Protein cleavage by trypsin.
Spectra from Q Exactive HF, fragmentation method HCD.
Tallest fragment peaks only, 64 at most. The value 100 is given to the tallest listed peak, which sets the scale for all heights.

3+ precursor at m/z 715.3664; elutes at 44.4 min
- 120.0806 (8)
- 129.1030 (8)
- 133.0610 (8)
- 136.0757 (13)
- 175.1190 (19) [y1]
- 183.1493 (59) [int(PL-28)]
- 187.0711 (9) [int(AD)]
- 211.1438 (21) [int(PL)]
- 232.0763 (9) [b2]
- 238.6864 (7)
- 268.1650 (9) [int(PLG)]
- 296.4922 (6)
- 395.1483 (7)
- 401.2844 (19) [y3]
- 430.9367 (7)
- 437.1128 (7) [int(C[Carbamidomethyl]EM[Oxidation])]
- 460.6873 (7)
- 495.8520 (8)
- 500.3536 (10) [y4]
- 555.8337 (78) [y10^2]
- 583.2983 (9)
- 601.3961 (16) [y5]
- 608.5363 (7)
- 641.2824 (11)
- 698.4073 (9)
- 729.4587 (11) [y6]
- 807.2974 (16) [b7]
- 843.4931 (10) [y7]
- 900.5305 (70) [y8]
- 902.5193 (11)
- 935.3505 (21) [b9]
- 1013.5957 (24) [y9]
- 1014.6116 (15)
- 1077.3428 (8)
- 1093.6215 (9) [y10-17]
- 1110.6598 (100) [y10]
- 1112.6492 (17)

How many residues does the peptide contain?
It has 20 residues.

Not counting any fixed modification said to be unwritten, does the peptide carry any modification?
Yes, it bears carbamidomethylation on C2 and oxidation on M4.

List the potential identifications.
AC[Carbamidomethyl]EM[Oxidation]LADAGVPLGNQTVLLR, firm, 99%

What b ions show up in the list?
b2, b7 and b9.